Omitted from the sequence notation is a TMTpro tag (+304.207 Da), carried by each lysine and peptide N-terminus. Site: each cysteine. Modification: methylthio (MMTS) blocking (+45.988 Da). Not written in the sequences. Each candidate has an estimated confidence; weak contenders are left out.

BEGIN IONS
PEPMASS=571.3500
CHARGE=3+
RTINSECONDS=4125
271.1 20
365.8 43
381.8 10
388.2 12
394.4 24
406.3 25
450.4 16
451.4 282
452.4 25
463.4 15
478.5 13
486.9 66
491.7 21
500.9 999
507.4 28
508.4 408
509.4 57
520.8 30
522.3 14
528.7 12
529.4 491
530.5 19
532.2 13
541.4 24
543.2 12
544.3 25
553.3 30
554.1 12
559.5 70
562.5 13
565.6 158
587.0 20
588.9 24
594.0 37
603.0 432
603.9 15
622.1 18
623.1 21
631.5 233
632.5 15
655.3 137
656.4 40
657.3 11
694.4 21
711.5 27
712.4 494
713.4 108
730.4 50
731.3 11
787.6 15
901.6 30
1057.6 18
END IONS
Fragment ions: b6^2+ (394.4) | y5^2+ (406.3) | y1 (451.4) | y1 iso1 (452.4) | b8^2+ (500.9) | y2 (508.4) | y2 iso1 (509.4) | b9^2+ (529.4) | y8^2+ (541.4) | p-18^3+ (565.6) | b10-18^2+ (594.0) | b10^2+ (603.0) | b4 or b11^2+ (631.5) | y3 (655.3) | y3 iso1 (656.4) | y4-18 (694.4) | y4 (712.4) | y4 iso1 (713.4) | b5 (730.4) | b5 iso1 (731.3) | b7 (901.6) | b9 (1057.6)
Top candidate: GAVVVGNVGFGK
How sure: 0.99
Mods: only the fixed ones | Molecular formula: C66[13C]14H132N16[15N]4O20 | Calculated monoisotopic mass: 1711.0278 Da | Mass error: +0.2 ppm | Intensity explained: 86% | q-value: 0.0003 | Neutral mass: 1711.028 Da

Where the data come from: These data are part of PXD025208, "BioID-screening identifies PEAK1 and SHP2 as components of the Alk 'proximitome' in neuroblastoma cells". Origin (species): Homo sapiens. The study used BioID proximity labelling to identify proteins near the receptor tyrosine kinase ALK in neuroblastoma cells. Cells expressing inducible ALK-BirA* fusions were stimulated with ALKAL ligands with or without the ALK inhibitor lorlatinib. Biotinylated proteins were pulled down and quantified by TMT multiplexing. Sample conditions: strain: neuroblastoma cell line expressing inducible ALK-BirA*; material: cells; extract: streptavidin pull-down of biotinylated proteins. enzyme=trypsin. The instrument in this experiment was Orbitrap Fusion Lumos; ions were fragmented by CID. Fragment tolerance: 0.5 m/z.